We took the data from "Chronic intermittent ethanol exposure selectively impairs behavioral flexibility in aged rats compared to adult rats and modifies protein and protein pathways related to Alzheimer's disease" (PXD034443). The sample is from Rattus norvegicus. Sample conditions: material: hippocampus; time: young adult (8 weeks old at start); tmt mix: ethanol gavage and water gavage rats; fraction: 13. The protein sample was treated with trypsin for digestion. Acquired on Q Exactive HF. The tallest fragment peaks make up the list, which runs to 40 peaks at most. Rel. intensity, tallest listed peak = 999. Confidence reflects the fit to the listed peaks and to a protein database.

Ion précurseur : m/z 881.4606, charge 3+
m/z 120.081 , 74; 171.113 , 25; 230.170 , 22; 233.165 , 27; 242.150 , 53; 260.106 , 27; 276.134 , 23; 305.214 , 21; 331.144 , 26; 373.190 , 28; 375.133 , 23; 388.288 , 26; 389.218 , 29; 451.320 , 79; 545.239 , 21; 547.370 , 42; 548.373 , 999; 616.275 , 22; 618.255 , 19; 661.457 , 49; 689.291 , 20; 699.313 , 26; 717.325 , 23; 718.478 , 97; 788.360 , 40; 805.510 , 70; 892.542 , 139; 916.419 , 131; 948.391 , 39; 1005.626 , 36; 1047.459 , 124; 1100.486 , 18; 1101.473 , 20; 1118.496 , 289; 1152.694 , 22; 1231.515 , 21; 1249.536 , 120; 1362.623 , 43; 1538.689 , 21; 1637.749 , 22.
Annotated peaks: 120.081 [immonium F], 171.113 [b2], 242.150 [internal LQ], 260.106 [internal MQ], 276.134 [internal QF], 305.214 [intact tag], 331.144 [internal AMQ], 373.190 [internal MLQ], 375.133 [internal MQD], 389.218 [internal LQF], 451.320 [y1], 545.239 [b5], 548.373 [y2], 616.275 [b6], 661.457 [y3], 699.313 [b7-H2O], 717.325 [b7], 718.478 [y4], 788.360 [b8], 805.510 [y5], 892.542 [y6], 916.419 [b9], 1005.626 [y7], 1047.459 [b10], 1100.486 [b11-H2O], 1101.473 [b11-NH3], 1118.496 [b11], 1152.694 [y8], 1231.515 [b12-H2O], 1249.536 [b12], 1362.623 [b13], 1637.749 [b15]
Sequence: VAMQDATAQMAMLQFISSGLPK(+304.21)
Probability correct: 0.99
Chemical formula: C109[13C]7H193N27[15N]2O34S3
Precursor error: -0.1 ppm
Matched intensity: 93%
Backbone bonds with an ion: 18 of 21
From protein: Aconitate hydratase, mitochondrial (Aco2, Q9ER34)
Position in protein: 96-117
Order taken from the database: V1-A2, M3-D5